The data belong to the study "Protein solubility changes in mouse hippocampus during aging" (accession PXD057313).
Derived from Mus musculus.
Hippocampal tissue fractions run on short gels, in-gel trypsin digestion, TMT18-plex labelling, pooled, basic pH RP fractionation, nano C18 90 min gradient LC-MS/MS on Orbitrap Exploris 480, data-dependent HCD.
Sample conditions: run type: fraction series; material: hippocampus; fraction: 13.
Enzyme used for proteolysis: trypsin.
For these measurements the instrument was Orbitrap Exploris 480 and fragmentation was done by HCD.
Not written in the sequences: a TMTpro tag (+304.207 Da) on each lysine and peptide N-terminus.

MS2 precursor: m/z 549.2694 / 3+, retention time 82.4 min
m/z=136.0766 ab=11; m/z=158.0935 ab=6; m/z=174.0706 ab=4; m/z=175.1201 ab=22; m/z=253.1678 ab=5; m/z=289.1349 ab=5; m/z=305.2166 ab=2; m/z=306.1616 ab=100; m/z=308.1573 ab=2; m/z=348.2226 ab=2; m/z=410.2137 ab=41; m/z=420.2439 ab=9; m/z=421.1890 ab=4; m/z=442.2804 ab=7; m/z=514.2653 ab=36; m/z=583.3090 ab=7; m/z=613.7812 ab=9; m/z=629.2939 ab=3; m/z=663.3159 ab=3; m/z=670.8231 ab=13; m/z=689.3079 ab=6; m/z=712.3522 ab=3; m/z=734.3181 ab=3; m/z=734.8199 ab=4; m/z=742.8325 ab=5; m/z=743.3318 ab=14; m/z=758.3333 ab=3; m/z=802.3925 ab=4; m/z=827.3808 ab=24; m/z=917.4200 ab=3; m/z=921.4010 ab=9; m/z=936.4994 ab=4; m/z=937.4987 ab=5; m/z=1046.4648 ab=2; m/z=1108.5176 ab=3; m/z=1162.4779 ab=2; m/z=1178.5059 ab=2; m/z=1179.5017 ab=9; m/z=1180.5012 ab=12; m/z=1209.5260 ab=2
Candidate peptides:
1) DYEDLREDMR [0.99]
Theoretical neutral mass: 1644.7738 Da; Precursor error: +7.6 ppm; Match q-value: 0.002; Taxon: Mus musculus; Measured neutral mass: 1644.786 Da
What each peak is:
136.0766 imm. Y
158.0935 y1-NH3
175.1201 y1
289.1349 y2-NH3
305.2166 cleaved tag
306.1616 y2
410.2137 y6++
420.2439 b1
421.1890 y3
514.2653 internal-EDLR
583.3090 b2
613.7812 y9++
670.8231 b8++
689.3079 y5-NH3
712.3522 b3
802.3925 y6-NH3
827.3808 b4
917.4200 y7-NH3
1046.4648 y8-NH3
1209.5260 y9-NH3